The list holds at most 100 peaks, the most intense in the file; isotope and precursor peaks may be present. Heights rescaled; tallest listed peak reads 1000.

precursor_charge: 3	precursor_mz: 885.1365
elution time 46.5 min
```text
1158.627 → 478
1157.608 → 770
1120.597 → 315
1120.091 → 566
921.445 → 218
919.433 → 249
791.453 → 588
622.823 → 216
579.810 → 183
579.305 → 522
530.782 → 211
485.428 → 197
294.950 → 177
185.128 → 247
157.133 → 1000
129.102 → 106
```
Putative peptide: AIGSSPLGSGEGLLGLSPGPN[Deamidated]GHSHLLK 0.55
Labelled peaks:
- y1-H2O, 129.102
- a2, 157.133
- b2, 185.128
- y10²⁺, 530.782
- y11²⁺, 579.305
- y11²⁺ 13C, 579.810
- y12²⁺, 622.823
- y7, 791.453
- y11, 1157.608

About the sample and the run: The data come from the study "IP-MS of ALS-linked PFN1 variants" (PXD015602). Taxon: Homo sapiens. The sample was digested using trypsin. The spectra come from Q Exactive, and fragmentation was by HCD.